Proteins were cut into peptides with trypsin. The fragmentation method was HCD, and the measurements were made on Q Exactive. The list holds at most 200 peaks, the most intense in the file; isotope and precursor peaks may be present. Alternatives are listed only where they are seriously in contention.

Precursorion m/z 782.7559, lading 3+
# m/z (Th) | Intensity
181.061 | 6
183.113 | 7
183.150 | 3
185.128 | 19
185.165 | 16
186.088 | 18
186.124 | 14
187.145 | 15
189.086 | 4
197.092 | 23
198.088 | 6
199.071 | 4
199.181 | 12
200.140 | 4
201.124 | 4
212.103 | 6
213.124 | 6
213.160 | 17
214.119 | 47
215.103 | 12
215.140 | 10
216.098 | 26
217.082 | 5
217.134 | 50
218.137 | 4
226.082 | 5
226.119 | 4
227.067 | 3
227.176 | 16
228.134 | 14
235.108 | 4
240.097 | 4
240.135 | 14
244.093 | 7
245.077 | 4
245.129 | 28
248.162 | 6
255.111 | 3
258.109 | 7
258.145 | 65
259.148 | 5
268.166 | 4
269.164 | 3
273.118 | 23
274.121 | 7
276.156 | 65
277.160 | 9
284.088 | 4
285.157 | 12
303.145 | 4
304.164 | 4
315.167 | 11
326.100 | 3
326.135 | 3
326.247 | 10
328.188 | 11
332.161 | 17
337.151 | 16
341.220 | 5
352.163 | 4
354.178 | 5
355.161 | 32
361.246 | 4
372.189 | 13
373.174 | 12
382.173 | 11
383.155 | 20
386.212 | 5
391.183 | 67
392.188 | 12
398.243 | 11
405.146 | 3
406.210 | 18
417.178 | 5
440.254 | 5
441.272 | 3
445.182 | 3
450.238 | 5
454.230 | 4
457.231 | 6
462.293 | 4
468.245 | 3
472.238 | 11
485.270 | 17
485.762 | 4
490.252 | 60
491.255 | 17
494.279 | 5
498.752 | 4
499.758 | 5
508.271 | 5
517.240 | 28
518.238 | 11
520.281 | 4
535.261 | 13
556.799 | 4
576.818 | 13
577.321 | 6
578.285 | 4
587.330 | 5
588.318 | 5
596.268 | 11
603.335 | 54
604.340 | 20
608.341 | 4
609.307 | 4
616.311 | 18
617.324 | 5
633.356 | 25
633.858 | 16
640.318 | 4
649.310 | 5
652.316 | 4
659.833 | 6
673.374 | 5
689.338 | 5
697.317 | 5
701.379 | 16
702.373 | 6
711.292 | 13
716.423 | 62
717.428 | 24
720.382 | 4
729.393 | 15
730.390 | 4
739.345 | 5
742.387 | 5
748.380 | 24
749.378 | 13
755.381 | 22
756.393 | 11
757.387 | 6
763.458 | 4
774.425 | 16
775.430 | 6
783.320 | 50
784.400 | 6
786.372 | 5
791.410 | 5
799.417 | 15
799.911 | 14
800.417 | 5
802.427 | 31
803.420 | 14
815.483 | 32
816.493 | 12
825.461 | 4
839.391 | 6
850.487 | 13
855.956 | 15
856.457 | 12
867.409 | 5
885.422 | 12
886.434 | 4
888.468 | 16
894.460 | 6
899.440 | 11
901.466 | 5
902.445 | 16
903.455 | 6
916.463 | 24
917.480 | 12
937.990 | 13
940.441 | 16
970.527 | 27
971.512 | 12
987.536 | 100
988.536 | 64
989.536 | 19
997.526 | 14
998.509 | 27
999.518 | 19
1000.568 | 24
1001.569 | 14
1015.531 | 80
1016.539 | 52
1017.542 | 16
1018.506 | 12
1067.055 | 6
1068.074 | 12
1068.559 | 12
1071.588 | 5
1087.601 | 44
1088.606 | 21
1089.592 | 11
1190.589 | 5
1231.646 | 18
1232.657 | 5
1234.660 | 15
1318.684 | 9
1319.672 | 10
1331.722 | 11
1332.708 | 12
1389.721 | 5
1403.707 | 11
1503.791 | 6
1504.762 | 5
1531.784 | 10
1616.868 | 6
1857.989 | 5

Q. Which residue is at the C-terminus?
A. The residue is lysine (K).

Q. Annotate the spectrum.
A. 185.17 internal-VL-CO | 186.09 internal-GQ | 186.12 a(2) | 197.09 b(2)-NH3 | 198.09 internal-NT-H2O | 199.18 internal-LL-CO | 200.14 internal-QV-CO | 213.16 internal-VL | 214.12 b(2) | 215.10 internal-VD | 216.10 internal-NT | 217.08 internal-DE-CO | 217.13 internal-PF-CO | 218.14 internal-PF-CO 13C | 227.07 internal-DE-H2O | 227.18 internal-LL | 228.13 internal-QV | 235.11 internal-FS | 245.08 internal-DE | 245.13 internal-PF | 255.11 internal-SGQ-H2O | 258.15 y(2)-H2O | 259.15 y(2)-H2O 13C | 268.17 internal-PGL | 273.12 internal-SGQ | 274.12 internal-SGQ 13C | 276.16 y(2) | 277.16 y(2) 13C | 285.16 internal-GQV | 315.17 b(3) | 328.19 internal-LVD | 332.16 internal-PFS | 341.22 internal-QVL | 372.19 internal-SGQV | 373.17 y(3)-H2O | 391.18 y(3) | 392.19 y(3) 13C | 398.24 internal-GQVL | 441.27 internal-LLVD | 457.23 internal-LVDE | 472.24 y(4)-H2O | 490.25 y(4) | 491.26 y(4) 13C | 499.76 b(9)-NH3++ | 508.27 b(9)++ | 517.24 internal-PFSGQ | 535.26 internal-TNYR | 556.80 b(10)++ | 603.34 y(5) | 604.34 y(5) 13C | 616.31 internal-PFSGQV | 716.42 y(6) | 717.43 y(6) 13C | 720.38 a(6) | 748.38 b(6) | 749.38 b(6) 13C | 757.39 b(14)-H2O++ | 815.48 y(7) | 816.49 y(7) 13C | 885.42 b(8)-NH3 | 902.45 b(8) | 903.46 b(8) 13C | 987.54 a(9) | 988.54 a(9) 13C | 989.54 a(9) 13C2 | 997.53 b(9)-H2O | 998.51 b(9)-NH3 | 999.52 b(9)-NH3 13C | 1000.57 y(9) | 1001.57 y(9) 13C | 1015.53 b(9) | 1016.54 b(9) 13C | 1017.54 b(9) 13C2 | 1087.60 y(10) | 1088.61 y(10) 13C | 1234.66 y(11) | 1331.72 y(12) | 1403.71 b(13) | 1531.78 b(14)

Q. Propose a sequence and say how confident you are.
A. VNTNYRPGLPFSGQVLLVDEK
Estimated probability: 99%

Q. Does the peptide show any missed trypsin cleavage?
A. The peptide contains none.